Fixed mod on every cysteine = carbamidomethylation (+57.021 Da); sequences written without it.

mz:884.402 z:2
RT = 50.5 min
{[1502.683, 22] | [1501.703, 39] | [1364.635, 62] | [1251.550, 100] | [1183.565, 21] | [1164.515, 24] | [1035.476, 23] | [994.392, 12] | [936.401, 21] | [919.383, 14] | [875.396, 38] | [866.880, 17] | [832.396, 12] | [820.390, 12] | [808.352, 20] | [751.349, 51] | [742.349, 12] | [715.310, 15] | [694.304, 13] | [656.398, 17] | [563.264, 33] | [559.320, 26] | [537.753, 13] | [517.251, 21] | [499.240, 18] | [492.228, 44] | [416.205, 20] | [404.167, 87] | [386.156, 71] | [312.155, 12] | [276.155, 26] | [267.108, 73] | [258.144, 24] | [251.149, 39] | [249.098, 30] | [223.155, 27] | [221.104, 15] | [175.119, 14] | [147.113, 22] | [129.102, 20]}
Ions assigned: 147.113 (y1 +K) | 276.155 (y2 +E) | 492.228 (y4 +SE) | 563.264 (y5 +A) | 694.304 (y6 +M) | 808.352 (y7 +N) | 936.401 (y8 +Q) | 1035.476 (y9 +V) | 1164.515 (y10 +E) | 1251.550 (y11 +S) | 1364.635 (y12 +L) | 1501.703 (y13 +H) | 751.349 (y13 2+) | 267.108 (b2 +EH) | 404.167 (b3 +H) | 517.251 (b4 +L) | 832.396 (b7 +SEV) | 537.753 (b9 2+ +QN) | 129.102 (y1-H2O) | 258.144 (y2-H2O) | 919.383 (y8-NH3) | 742.349 (y13-H2O 2+) | 249.098 (b2-H2O) | 386.156 (b3-H2O) | 499.240 (b4-H2O) | 715.310 (b6-H2O) | 875.396 (prec-H2O 2+) | 223.155 (internal-HL-CO) | 251.149 (internal-HL)
Peptide matches:
#1 EHHLSEVQNMASEEK (secure)
PTMs: none; Molecular formula: C72H114N22O28S; Theoretical neutral mass: 1766.7894 Da; Backbone bonds with an ion: 12 of 14; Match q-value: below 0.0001; From protein: Isocitrate dehydrogenase [NAD] subunit, mitochondrial (Idh3b, Q91VA7); Residues: 81-95; Residues the ladder does not order: E1-H2, S12-E13

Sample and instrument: The biological material was derived from Mus musculus. Conditions of this sample: genotype: wild type. For digestion, trypsin was used. MS2 spectra: HCD, acquired on Q Exactive Plus.